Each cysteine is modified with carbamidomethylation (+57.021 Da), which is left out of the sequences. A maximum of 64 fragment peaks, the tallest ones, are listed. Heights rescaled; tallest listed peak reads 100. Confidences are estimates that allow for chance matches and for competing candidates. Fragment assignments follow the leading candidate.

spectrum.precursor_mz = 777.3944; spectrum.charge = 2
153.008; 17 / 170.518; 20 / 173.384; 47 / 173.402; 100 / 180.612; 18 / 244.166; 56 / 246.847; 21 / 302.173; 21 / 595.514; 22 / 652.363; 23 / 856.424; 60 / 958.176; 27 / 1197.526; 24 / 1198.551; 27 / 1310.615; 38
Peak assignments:
m/z 244.166: y(2)
m/z 856.424: b(8)
m/z 1197.526: b(11)
m/z 1310.615: b(12)
Likeliest peptide: TSRPDAIDPDEIPK, probability 60%
Neutral mass: 1552.774 Da

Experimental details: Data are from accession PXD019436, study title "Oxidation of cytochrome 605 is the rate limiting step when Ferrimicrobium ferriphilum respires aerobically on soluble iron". The sample was obtained from Ferrimicrobium acidiphilum DSM 19497. Experimental condition: run type: fraction series; strain: DSM 19497; material: cells; fraction: basic reverse phase fraction 03. For digestion, trypsin was used. Spectra were recorded on Orbitrap Fusion using HCD fragmentation.